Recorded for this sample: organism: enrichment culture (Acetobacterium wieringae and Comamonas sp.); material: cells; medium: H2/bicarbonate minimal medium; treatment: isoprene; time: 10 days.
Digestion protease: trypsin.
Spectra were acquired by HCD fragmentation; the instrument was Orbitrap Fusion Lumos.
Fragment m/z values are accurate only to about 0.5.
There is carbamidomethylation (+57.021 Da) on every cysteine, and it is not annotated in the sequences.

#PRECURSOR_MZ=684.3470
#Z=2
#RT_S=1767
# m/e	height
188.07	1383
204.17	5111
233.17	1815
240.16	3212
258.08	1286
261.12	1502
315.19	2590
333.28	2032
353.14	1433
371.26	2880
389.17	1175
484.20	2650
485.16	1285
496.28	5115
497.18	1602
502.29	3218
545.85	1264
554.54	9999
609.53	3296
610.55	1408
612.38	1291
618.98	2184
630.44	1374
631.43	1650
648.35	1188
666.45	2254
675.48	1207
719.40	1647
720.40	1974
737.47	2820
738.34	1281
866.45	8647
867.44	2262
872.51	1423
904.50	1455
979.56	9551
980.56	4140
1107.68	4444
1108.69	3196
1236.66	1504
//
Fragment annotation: y2 = 204.17, y3 = 333.28, y4 = 496.28, y5 = 609.53, y6 = 737.47, y7 = 866.45, y8 = 979.56, y9 = 1107.68, y9^2+ = 554.54, y10 = 1236.66, y10^2+ = 618.98, b2 = 261.12, b3 = 389.17, b4 = 502.29, b5 = 631.43, b7 = 872.51, y3-H2O = 315.19, y6-H2O = 719.40, y6-NH3 = 720.40, b3-H2O = 371.26, b4-H2O = 484.20, a2 = 233.17, parent-H2O^2+ = 675.48, y4 M+1 = 497.18, y5 M+1 = 610.55, y6 M+1 = 738.34, y7 M+1 = 867.44, y8 M+1 = 980.56, y9 M+1 = 1108.69
Proposed sequence: MEKLEQLYEGK 0.99
Modified residues: none
Formula: C60H98N14O20S
Calculated mass: 1366.6803 Da
Precursor mass error: -0.6 ppm
Measured neutral mass: 1366.679 Da
Stretches of unproven order: G10-K11